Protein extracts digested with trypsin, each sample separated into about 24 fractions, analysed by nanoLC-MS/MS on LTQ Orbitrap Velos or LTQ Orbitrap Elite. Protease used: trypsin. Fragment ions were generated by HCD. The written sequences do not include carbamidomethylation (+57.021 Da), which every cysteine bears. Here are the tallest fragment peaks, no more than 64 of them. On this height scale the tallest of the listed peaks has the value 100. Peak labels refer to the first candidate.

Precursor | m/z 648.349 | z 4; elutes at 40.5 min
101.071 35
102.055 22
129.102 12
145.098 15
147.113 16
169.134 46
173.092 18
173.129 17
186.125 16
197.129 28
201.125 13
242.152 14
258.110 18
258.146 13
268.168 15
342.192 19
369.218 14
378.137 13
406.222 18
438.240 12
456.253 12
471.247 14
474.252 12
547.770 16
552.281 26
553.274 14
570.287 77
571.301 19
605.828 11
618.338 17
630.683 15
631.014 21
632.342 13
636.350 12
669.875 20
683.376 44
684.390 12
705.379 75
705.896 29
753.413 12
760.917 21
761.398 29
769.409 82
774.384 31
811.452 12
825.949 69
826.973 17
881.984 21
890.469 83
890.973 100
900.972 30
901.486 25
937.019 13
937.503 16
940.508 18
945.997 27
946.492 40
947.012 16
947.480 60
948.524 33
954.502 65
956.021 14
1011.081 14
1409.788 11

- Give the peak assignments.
  - y1 +K, 147.113
- y10 2+, 605.828
- y12 2+ +AQ, 705.379
- y13 2+ +Q, 769.409
- y14 2+ +L, 825.949
- y15 2+ +E, 890.469
- y16 2+ +Q, 954.502
- b2 +PV, 197.129
- b3 +A, 268.168
- b4 +T, 369.218
- b5 +S, 456.253
- b6 +N, 570.287
- b7 +I, 683.376
- b17 2+, 937.503
- y1-H2O, 129.102
- y2-NH3, 258.146
- y5-NH3, 571.301
- y16-NH3 2+, 945.997
- b5-H2O, 438.240
- b6-H2O, 552.281
- a2, 169.134
- int AT-CO, 145.098
- int AT, 173.092
- int IS-CO, 173.129
- int IS, 201.125
- int IQ, 242.152
- int QE, 258.110
- immonium Q, 101.071
- immonium E, 102.055
- y15 2+ iso1, 890.973
- y16-NH3 2+ iso1, 946.492

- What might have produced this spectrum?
  PVATSNIQELQAQISRHEELAQK (good, 90%)